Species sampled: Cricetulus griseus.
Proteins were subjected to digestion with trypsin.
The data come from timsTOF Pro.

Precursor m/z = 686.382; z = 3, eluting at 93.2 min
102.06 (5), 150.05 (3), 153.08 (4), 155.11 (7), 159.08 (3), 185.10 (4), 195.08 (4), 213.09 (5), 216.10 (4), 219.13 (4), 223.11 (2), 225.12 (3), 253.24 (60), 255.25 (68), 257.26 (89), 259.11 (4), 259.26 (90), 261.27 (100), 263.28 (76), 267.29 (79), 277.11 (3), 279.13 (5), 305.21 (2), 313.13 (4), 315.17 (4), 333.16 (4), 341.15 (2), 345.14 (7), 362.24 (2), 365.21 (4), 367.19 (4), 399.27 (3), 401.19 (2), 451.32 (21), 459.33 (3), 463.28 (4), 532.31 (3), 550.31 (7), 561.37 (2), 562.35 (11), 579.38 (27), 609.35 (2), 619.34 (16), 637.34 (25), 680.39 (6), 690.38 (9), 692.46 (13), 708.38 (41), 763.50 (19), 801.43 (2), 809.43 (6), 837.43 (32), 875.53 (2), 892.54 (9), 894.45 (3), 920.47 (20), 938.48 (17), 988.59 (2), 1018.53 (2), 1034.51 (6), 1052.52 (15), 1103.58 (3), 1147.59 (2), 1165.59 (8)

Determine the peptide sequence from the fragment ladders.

Precursor at m/z 686.382 and 3+, hence neutral mass 2056.124 Da.

Take water plus a proton (19.018) as the start and read the y series from the C-terminus:
y1 451.32: +432.30 = K(+304.21)
y2 579.38: +128.06 = Q
y3 692.46: +113.08 = L/I
y4 763.50: +71.04 = A
y5 892.54: +129.04 = E
Remaining mass between the last y ion and MH+: 1164.59 = an unread stretch

b ions in order from the N-terminus, measured from a proton (1.007):
b1 362.24: +361.23 = G with the terminal +304.21
b2 463.28: +101.04 = T
b3 550.31: +87.03 = S
b4 637.34: +87.03 = S
b5 708.38: +71.04 = A
b6 837.43: +129.05 = E
b7 938.48: +101.05 = T
b8 1052.52: +114.04 = N
b9 1165.59: +113.07 = L/I

The peptide matched here is (tmtpro)-GTSSAETNLEALQK(tmtpro); its mass is calculated as 2056.130 Da. The ladders do not distinguish L from I.

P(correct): 99%
Peak assignments: 708.38 [b5], 837.43 [b6], 579.38 [y2], 637.34 [b4], 451.32 [y1], 920.47 [b7-18], 763.50 [y4], 938.48 [b7], 619.34 [b4-18], 1052.52 [b8], 692.46 [y3], 562.35 [y2-17], 892.54 [y5], 690.38 [b5-18], 1165.59 [b9], 550.31 [b3], 345.14 [int ETN], 1034.51 [b8-18], 680.39 [precursor-18(3+)], 809.43 [a6], 102.06 [imm E], 463.28 [b2], 532.31 [b3-18], 1147.59 [b9-18], 362.24 [b1], 561.37 [y2-18], 305.21 [tag ion], 988.59 [y6-17]